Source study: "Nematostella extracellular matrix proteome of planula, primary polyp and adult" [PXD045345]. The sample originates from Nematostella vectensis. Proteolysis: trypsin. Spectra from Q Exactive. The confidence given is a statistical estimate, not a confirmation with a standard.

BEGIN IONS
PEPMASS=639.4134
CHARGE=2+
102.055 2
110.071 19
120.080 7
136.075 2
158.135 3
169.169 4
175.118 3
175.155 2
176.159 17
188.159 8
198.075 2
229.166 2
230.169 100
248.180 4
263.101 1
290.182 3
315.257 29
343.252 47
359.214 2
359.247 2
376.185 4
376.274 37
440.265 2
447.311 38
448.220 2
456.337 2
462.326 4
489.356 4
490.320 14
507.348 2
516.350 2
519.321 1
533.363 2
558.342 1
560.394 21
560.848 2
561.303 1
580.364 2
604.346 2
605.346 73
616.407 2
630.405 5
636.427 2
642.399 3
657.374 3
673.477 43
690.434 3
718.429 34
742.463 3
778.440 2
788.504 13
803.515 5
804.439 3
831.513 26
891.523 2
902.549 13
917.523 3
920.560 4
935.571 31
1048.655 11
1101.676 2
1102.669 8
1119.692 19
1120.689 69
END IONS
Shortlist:
  (tmt)-LFDLIAK(tmt) [90%]
  (tmt)-IFDLIAK(tmt) [5%]
Chemical formula: C56[13C]8H106N10[15N]2O14
Precursor mass error: -3.0 ppm
Backbone bonds with an ion: 6 of 6
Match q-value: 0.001
Order not fixed by the main ion series: none
Ion assignments (top candidate): 230.17 cleaved tag, 605.35 b_3, 343.25 b_1, 673.48 y_4, 447.31 y_2, 376.27 y_1, 718.43 b_4, 935.57 y_6, 315.26 a_1, 831.51 b_5, 560.39 y_3, 490.32 b_2, 788.50 y_5, 902.55 b_6, 120.08 immonium F, 630.41 precursor-H2O 2+, 803.52 a_5, 462.33 a_2, 376.19 internal-FDL, 690.43 a_4, 359.25 y_1-NH3, 263.10 internal-FD